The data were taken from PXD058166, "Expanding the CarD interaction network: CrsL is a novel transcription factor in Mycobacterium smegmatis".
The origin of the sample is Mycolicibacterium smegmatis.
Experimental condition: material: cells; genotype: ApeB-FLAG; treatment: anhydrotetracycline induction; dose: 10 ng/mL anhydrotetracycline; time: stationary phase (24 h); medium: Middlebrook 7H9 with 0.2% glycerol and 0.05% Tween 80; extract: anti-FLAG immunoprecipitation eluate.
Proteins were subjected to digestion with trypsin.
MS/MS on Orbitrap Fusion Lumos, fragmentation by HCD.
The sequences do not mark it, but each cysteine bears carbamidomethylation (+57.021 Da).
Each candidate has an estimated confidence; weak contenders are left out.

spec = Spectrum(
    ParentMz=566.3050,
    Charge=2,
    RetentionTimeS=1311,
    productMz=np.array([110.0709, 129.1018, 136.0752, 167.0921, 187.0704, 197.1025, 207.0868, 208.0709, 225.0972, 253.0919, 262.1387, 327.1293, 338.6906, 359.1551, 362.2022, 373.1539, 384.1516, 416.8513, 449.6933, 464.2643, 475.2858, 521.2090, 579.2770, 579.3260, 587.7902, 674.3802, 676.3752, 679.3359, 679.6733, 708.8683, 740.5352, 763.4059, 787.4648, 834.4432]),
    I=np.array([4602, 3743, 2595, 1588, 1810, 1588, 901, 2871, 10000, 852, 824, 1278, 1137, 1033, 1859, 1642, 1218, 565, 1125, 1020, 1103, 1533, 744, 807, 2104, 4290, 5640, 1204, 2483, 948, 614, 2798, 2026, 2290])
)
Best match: ADGTLAQISQK
Estimated confidence: confident
Modifications: none; Formula: C47H82N14O18; Calculated monoisotopic mass: 1130.5932 Da; Matched intensity: 24%; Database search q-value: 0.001; Order not fixed by the main ion series: A1-D2, G3-T4, A6-Q7, S9-K11
Identified fragments: y1-H2O at 129.1018, b2 at 187.0704, b4-H2O at 327.1293, y3 at 362.2022, y9-H2O(2+) at 464.2643, y4 at 475.2858, y6 at 674.3802, y7 at 787.4648
Looks chimeric with: SHPGGGDHVFIQGHASPGIYAR/4 at m/z 565.78, with b2 at 225.0972, y5 at 579.3260, y6 at 676.3752, y7 at 763.4059, y8 at 834.4432